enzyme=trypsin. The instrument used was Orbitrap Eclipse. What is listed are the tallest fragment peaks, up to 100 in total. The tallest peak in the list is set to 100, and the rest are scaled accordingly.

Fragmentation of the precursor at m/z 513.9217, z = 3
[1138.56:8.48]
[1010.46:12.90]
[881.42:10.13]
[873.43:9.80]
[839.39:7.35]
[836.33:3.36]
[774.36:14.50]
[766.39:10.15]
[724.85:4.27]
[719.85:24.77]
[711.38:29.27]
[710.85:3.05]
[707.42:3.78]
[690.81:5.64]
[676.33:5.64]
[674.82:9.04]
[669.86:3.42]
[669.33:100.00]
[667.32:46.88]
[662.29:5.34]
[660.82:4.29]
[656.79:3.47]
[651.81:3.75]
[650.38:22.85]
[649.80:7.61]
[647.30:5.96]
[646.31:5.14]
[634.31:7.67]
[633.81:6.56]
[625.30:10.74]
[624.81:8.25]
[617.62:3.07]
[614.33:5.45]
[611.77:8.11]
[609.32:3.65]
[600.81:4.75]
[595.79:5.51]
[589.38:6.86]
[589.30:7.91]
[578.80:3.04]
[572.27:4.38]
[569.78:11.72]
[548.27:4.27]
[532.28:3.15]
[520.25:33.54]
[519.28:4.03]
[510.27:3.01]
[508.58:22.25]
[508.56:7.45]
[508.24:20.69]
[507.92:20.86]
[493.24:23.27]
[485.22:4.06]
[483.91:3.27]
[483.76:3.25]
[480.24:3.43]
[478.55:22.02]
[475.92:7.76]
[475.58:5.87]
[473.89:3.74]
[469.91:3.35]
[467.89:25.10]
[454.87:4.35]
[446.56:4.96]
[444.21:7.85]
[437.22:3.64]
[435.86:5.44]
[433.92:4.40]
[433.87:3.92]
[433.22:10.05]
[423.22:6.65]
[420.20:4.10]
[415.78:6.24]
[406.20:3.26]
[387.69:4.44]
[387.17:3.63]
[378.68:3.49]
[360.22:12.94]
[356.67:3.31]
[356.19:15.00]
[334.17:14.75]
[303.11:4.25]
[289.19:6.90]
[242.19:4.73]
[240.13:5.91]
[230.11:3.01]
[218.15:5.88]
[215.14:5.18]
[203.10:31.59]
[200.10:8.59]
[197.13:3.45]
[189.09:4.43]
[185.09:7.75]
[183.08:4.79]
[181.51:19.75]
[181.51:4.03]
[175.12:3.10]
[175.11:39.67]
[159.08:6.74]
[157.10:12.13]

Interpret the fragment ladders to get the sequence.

For the precursor at m/z 513.9217 in charge state 3+, the neutral mass is 1538.743 Da.

With water plus a proton (19.018) as the starting point, the y ladder from the C-terminus reads:
y2 218.15: +199.13 = maybe A + K; order not shown
y3 289.19: +71.04 = A
y4 360.22: +71.03 = A
y5 520.25: +160.03 = C(+57.02)
y6 667.32: +147.07 = F
y7 766.39: +99.07 = V
y8 881.42: +115.03 = D
y9 1010.46: +129.04 = E
y10 1138.56: +128.10 = K
The gap from the last y ion to the whole peptide (MH+) is 401.19, which corresponds to an unresolved gap

Reading from the N-terminal end, the b series starts at a proton (1.007):
b2 203.10: +202.09 = maybe A + M, or T + T; order not shown
b(n) 774.36: +571.26 = an unresolved gap
b(n) 873.43: +99.07 = V

b 203.10 plus y 1138.56 differs from the neutral mass plus two protons by 199.10 = maybe A + Q; order not shown

That gives <202.09><199.10>KEDVFC[+57.0215]AA<199.13>; these steps do not settle the rest.

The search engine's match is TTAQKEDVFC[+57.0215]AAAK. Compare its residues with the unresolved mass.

TT weighs 202.095, for the gap of 202.09.
AQ weighs 199.096, for the gap of 199.10.
AK weighs 199.132, for the gap of 199.13.
Calculated mass 1538.740 Da; observed 1538.743 Da.

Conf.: 0.99
Peaks accounted for: 669.33 is y12++ | 667.32 is y6 | 175.11 is a2 | 520.25 is y5 | 203.10 is b2 | 719.85 is y13++ | 508.58 is parent-NH3+++ isotope | 507.92 is parent-H2O+++ | 508.24 is parent-NH3+++ | 334.17 is y6++ | 774.36 is b7 | 360.22 is y4 | 1010.46 is y9 | 569.78 is y10++ | 625.30 is y11-NH3++ | 766.39 is y7 | 881.42 is y8 | 873.43 is b8 | 200.10 is AQ internal | 1138.56 is y10 | 624.81 is y11-H2O++ | 185.09 is b2-H2O | 634.31 is y11++ isotope | 289.19 is y3 | 633.81 is y11++ | 218.15 is y2 | 446.56 is y12+++ | 387.69 is b7++ | 660.82 is y12-NH3++ | 303.11 is C[+57.0215]AA internal | 437.22 is b8++ | 378.68 is b7-H2O++ | 480.24 is y13+++ | 710.85 is y13-H2O++